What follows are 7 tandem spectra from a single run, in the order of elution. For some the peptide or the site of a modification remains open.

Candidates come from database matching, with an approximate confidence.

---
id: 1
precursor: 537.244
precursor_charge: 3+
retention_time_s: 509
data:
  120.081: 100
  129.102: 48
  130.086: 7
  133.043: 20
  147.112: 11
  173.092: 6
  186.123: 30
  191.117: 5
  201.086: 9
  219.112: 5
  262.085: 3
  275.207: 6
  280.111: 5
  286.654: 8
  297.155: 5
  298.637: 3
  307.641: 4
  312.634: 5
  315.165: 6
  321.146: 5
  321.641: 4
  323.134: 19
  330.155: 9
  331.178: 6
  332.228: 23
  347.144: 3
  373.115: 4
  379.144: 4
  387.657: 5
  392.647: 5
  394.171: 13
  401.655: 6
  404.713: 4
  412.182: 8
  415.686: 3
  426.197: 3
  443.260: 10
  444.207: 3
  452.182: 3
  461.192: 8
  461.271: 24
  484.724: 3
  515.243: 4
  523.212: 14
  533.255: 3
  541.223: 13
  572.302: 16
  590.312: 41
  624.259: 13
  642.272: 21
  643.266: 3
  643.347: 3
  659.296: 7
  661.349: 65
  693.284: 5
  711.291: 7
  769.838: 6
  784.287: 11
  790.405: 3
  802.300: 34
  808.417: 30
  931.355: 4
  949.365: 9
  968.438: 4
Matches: {"AD[-18.0106]DKETC[+57.0215]FAEEGKK": 0.40, "ADD[-18.0106]KETC[+57.0215]FAEEGKK": 0.40}
Localization is not certain.
Fragment ions, assuming the first: 120.081 -> immonium F, 129.102 -> y1-H2O, 130.086 -> y1-NH3, 133.043 -> immonium C(cam), 147.112 -> y1, 173.092 -> internal AE-CO, 186.123 -> internal GK, 191.117 -> internal FA-CO, 201.086 -> internal AE, 219.112 -> internal FA, 262.085 -> internal TC[+57.0215], 275.207 -> y2, 286.654 -> y5-H2O^2, 297.155 -> internal EGK-H2O, 312.634 -> b6-H2O^2, 315.165 -> internal EGK, 321.641 -> b6^2, 331.178 -> y6^2, 332.228 -> y3, 379.144 -> internal C[+57.0215]FA, 392.647 -> b7-H2O^2, 394.171 -> b4-H2O, 401.655 -> b7^2, 404.713 -> y7^2, 412.182 -> b4, 443.260 -> y4-H2O, 444.207 -> internal EEGK, 461.271 -> y4, 484.724 -> y8^2, 523.212 -> b5-H2O, 541.223 -> b5, 572.302 -> y5-H2O, 590.312 -> y5, 624.259 -> b6-H2O, 642.272 -> b6, 643.347 -> y6-H2O, 661.349 -> y6, 769.838 -> y13^2, 784.287 -> b7-H2O, 790.405 -> y7-H2O, 802.300 -> b7, 808.417 -> y7, 931.355 -> b8-H2O, 949.365 -> b8, 968.438 -> y8

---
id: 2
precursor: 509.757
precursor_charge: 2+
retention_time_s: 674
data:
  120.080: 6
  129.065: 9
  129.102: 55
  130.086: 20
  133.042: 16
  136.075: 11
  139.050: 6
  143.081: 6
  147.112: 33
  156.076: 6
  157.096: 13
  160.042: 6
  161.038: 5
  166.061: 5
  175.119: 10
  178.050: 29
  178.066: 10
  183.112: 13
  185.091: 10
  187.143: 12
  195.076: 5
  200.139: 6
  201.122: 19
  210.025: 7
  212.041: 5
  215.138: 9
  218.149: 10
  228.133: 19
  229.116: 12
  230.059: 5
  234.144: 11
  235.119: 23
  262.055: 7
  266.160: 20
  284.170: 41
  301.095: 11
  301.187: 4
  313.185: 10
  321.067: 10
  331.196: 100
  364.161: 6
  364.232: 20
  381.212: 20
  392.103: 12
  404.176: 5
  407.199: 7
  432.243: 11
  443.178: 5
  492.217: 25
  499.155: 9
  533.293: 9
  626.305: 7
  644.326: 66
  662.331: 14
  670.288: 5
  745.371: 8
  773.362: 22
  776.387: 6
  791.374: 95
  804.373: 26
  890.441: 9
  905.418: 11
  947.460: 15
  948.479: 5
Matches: {"AGVET[+27.9949]TTPSK": 0.80, "AGVETT[+27.9949]TPSK": 0.10}
Localization is not certain.
Fragment ions, assuming the first: 129.065 -> b2, 129.102 -> y1-H2O, 130.086 -> y1-NH3, 147.112 -> y1, 157.096 -> internal GV, 185.091 -> internal PS, 200.139 -> a3, 201.122 -> internal VE-CO, 228.133 -> b3, 229.116 -> internal VE, 234.144 -> y2, 313.185 -> y3-H2O, 331.196 -> y3, 432.243 -> y4, 533.293 -> y5, 644.326 -> y6-H2O, 662.331 -> y6, 773.362 -> y7-H2O, 791.374 -> y7, 890.441 -> y8, 947.460 -> y9

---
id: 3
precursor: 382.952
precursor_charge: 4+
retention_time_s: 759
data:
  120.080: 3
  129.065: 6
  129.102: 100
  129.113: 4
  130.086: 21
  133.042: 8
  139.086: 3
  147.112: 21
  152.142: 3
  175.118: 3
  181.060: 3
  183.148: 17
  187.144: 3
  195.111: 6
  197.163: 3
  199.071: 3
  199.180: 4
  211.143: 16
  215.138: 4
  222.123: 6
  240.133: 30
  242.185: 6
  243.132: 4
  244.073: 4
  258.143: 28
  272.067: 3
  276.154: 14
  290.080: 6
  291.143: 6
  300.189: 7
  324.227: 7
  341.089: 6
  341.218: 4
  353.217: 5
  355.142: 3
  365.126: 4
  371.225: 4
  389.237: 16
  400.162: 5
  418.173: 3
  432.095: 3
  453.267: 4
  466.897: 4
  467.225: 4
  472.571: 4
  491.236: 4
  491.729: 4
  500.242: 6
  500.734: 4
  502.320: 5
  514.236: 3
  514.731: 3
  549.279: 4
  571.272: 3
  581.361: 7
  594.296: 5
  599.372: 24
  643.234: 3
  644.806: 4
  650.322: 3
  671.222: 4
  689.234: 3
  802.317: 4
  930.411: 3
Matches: {"LKEC[+57.0215]C[+57.0215]E[-18.0106]KPLLEK": 0.55, "LKE[-18.0106]C[+57.0215]C[+57.0215]EKPLLEK": 0.35}
Localization is not certain.
Fragment ions, assuming the first: 129.102 -> y1-H2O, 130.086 -> y1-NH3, 133.042 -> immonium C(cam), 147.112 -> y1, 242.185 -> b2, 258.143 -> y2-H2O, 276.154 -> y2, 300.189 -> y5^2, 324.227 -> internal PLL, 353.217 -> b3-H2O, 371.225 -> b3, 389.237 -> y3, 400.162 -> internal C[+57.0215]E[-18.0106]K, 418.173 -> internal KEC[+57.0215], 432.095 -> internal C[+57.0215]C[+57.0215]E[-18.0106], 453.267 -> internal PLLE, 472.571 -> y11^3, 502.320 -> y4, 514.236 -> b8^2, 571.272 -> y9-NH3^2, 581.361 -> y5-H2O, 599.372 -> y5, 802.317 -> b6, 930.411 -> b7

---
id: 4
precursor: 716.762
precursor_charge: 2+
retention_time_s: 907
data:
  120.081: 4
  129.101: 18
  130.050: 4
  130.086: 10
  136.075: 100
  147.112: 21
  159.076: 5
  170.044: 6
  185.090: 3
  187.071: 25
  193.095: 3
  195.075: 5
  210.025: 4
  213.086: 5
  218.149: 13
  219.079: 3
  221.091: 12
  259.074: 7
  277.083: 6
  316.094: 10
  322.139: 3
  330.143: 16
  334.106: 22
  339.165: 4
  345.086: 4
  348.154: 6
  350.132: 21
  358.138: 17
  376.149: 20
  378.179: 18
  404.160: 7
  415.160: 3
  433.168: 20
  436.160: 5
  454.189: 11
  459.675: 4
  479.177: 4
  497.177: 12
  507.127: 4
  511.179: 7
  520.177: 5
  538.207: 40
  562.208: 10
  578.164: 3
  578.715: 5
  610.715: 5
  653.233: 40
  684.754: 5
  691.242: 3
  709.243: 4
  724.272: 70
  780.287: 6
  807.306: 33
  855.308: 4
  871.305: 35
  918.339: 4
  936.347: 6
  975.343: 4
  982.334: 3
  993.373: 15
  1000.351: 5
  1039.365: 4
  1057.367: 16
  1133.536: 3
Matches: {"ET[-18.0106]YGEM[+15.9949]ADC[+57.0215]C[+57.0215]AK": 0.65, "E[-18.0106]TYGEM[+15.9949]ADC[+57.0215]C[+57.0215]AK": 0.25}
Localization is not certain.
Fragment ions, assuming the first: 129.101 -> y1-H2O, 130.086 -> y1-NH3, 136.075 -> immonium Y, 147.112 -> y1, 159.076 -> internal GE-CO, 185.090 -> a2, 187.071 -> internal GE, 193.095 -> internal YG-CO, 195.075 -> b2-H2O, 213.086 -> b2, 218.149 -> y2, 219.079 -> internal M[+15.9949]A, 221.091 -> internal YG, 259.074 -> internal EM[+15.9949]-H2O, 277.083 -> internal EM[+15.9949], 316.094 -> internal GEM[+15.9949]-H2O, 334.106 -> internal GEM[+15.9949], 348.154 -> a3, 350.132 -> internal YGE, 358.138 -> b3-H2O, 376.149 -> b3, 378.179 -> y3, 404.160 -> y7-CH4SO^2, 415.160 -> b4-H2O, 433.168 -> b4, 436.160 -> y7^2, 507.127 -> internal ADC[+57.0215]C[+57.0215], 520.177 -> y9-H2O^2, 538.207 -> y4, 562.208 -> b5, 610.715 -> y10^2, 653.233 -> y5, 691.242 -> b6-H2O, 709.243 -> b6, 724.272 -> y6, 780.287 -> b7, 807.306 -> y7-CH4SO, 871.305 -> y7, 936.347 -> y8-CH4SO, 982.334 -> y8-H2O, 993.373 -> y9-CH4SO, 1000.351 -> y8, 1039.365 -> y9-H2O, 1057.367 -> y9

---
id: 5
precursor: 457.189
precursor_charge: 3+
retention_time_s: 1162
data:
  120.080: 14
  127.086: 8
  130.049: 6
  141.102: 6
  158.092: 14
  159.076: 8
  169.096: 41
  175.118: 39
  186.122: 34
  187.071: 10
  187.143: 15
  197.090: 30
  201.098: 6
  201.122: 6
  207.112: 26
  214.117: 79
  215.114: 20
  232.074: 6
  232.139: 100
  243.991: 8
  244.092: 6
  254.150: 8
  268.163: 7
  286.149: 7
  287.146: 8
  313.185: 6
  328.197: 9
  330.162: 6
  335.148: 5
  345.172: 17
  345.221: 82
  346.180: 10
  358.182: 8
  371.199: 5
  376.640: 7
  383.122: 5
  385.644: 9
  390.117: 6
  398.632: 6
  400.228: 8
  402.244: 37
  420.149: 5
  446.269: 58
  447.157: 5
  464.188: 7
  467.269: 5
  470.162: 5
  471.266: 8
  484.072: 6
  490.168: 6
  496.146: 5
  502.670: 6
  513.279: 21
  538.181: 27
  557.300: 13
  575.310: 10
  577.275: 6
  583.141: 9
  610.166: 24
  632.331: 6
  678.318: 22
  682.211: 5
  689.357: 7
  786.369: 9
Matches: {"VNVEDAGGETLGR with an iron(III) ion in place of three protons (+52.911 Da) (unlocalised)": 0.90}
Fragment ions: 158.092 -> y1-NH3, 159.076 -> internal DA-CO, 175.118 -> y1, 186.122 -> a2, 187.071 -> internal DA, 197.090 -> b2-NH3, 214.117 -> b2, 215.114 -> y2-NH3, 232.139 -> y2, 244.092 -> internal DAG, 313.185 -> b3, 328.197 -> y3-NH3, 345.221 -> y3, 446.269 -> y4, 557.300 -> y5-H2O, 575.310 -> y5, 610.166 -> b5, 632.331 -> y6, 689.357 -> y7

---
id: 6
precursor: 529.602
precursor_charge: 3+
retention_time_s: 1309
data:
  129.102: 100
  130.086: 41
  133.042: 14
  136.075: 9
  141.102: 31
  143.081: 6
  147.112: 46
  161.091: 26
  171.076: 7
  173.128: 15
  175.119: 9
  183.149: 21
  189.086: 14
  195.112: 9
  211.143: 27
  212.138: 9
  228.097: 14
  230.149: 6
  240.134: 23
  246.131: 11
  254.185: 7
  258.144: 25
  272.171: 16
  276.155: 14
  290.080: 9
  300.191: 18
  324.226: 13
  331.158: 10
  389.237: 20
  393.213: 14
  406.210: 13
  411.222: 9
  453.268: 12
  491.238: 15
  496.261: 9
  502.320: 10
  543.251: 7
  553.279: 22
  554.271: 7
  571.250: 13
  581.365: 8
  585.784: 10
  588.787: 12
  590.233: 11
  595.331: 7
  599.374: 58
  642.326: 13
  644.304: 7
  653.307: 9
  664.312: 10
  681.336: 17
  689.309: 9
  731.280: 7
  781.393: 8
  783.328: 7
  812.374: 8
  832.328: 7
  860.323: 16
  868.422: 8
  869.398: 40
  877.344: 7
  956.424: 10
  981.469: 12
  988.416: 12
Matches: {"KPLERVFQFLEK and an iron(III) ion in place of three protons (+52.911 Da), position not fixed by the fragments": 0.40}
Fragment ions: 129.102 -> y1-H2O, 130.086 -> y1-NH3, 147.112 -> y1, 258.144 -> y2-H2O, 276.155 -> y2, 389.237 -> y3, 681.336 -> y10^2

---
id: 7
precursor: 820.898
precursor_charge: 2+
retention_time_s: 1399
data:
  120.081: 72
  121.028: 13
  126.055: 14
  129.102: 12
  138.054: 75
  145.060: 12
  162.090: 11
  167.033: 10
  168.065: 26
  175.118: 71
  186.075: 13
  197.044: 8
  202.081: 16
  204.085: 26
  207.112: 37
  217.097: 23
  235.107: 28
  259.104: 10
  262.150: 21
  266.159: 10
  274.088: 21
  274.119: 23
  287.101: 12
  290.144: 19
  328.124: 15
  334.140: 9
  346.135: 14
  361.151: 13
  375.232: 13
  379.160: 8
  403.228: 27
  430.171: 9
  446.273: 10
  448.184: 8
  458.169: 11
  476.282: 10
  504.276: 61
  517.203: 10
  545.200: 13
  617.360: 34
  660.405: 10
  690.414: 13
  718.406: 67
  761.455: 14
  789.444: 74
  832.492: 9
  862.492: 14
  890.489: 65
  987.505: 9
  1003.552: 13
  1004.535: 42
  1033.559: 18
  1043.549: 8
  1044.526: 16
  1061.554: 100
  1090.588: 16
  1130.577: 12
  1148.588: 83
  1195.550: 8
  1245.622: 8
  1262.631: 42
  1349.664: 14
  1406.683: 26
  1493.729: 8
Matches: {"FSGSNSGNTATLTIS[+27.9949]R": 0.65, "FSGSNSGNTATLT[+27.9949]ISR": 0.25}
Localization is not certain.
Fragment ions, assuming the first: 120.081 -> immonium F, 145.060 -> internal SG, 175.118 -> y1, 202.081 -> internal SN, 207.112 -> a2, 217.097 -> b2-H2O, 235.107 -> b2, 259.104 -> internal GSN, 274.119 -> b3-H2O, 290.144 -> y2, 346.135 -> internal SGSN, 361.151 -> b4-H2O, 379.160 -> b4, 403.228 -> y3, 504.276 -> y4, 617.360 -> y5, 718.406 -> y6, 789.444 -> y7, 890.489 -> y8, 987.505 -> y9-NH3, 1004.535 -> y9, 1043.549 -> y10-H2O, 1044.526 -> y10-NH3, 1061.554 -> y10, 1130.577 -> y11-H2O, 1148.588 -> y11, 1262.631 -> y12, 1349.664 -> y13, 1406.683 -> y14

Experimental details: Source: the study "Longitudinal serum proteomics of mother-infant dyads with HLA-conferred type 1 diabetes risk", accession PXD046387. This sample is of Homo sapiens origin. Recorded for this sample: material: cord blood serum; clinical group: HLA-conferred type 1 diabetes risk; time: birth. The digest was prepared with trypsin. Tandem mass spectra were obtained on Q Exactive HF by means of HCD fragmentation.